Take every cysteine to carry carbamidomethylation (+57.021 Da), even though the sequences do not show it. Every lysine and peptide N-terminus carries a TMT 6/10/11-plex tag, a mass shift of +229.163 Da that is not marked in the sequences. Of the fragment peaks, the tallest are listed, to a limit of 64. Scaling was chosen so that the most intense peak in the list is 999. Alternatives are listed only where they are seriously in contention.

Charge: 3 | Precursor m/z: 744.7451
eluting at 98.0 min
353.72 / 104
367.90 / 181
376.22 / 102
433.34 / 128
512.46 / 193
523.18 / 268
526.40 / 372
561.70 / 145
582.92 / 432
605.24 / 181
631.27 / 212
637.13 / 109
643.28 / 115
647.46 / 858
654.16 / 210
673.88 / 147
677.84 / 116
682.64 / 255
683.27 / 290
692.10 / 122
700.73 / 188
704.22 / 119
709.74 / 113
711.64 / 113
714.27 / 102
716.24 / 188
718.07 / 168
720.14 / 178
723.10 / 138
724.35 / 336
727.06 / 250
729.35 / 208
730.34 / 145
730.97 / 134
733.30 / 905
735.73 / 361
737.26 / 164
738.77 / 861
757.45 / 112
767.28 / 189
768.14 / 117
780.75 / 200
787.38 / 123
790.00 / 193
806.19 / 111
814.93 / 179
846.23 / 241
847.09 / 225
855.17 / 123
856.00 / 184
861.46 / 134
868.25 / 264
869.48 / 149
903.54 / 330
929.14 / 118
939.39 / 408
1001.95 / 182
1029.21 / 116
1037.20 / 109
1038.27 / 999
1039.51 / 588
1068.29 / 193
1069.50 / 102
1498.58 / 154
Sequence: FKPGYLEATLNW[Dioxidation]FR
Posterior probability: 0.85
Explained intensity: 43%
Backbone bonds with an ion: 7 of 13
Protein's organism: Mus musculus
Neutral mass: 2231.213 Da
Interpreted peaks: y4 (654.16) | y5 (767.28) | y6 (868.25) | y7 (939.39) | y8 (1068.29) | y12 (1498.58) | b2++ (367.90) | b5++ (526.40) | b6++ (582.92) | b7++ (647.46) | b8++ (683.27) | b9++ (733.30) | b10++ (790.00) | y3-NH3 (523.18) | y4-NH3 (637.13) | b8-H2O++ (673.88) | b9-H2O++ (724.35) | prec-H2O+++ (738.77) | y5 isotope (768.14)

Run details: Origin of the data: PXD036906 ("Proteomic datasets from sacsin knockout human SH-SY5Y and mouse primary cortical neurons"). Organism: Mus musculus. Proteins were cut into peptides with trypsin. Fragmentation used: CID. Fragments were measured at unit resolution, so match them within 0.5 m/z.